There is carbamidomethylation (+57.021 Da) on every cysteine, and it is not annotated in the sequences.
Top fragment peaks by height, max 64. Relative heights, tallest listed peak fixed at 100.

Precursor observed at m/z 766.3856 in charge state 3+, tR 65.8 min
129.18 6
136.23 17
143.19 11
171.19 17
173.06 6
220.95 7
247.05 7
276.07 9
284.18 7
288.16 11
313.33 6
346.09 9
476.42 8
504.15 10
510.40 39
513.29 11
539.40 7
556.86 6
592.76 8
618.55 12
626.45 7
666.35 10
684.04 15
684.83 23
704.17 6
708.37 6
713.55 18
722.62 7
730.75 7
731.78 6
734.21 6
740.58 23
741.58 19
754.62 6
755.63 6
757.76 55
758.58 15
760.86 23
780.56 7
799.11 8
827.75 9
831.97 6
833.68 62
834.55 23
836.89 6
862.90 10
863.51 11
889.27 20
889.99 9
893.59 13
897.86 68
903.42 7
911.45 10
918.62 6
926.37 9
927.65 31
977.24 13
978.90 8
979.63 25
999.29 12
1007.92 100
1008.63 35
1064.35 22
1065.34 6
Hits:
#1 GLIGYQGELMTDTRGTAIMNR (0.99)
Chemical formula: C96H161N29O32S2
Monoisotopic mass: 2296.1304 Da
Intensity explained: 41%
From protein: Large ribosomal subunit assembly factor BipA (typA, A0A1S1P7R4)
Position in protein: 447-467
Order not fixed by the main ion series: G1-L2, G7-E8, T11-D12, R14-R21
Marked peaks:
136.23  Imm-Y
143.19  a2
171.19  b2
284.18  b3
504.15  b5
510.40  y9++
618.55  y11++
684.04  y12++
740.58  y13++
833.68  y15++
897.86  y16++
918.62  y8
978.90  y17++
1007.92  y18++
1064.35  y19++

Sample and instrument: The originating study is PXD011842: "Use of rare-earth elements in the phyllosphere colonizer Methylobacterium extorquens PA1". The sample was taken from Methylorubrum extorquens PA1. Experimental condition: strain: PA1; material: bacterial cells; setting: in planta (Arabidopsis thaliana phyllosphere). Proteolytic enzyme: trypsin. Peptides were fragmented with HCD and the spectra were recorded on Orbitrap Fusion. MS2 resolution: low (0.5 m/z tolerance).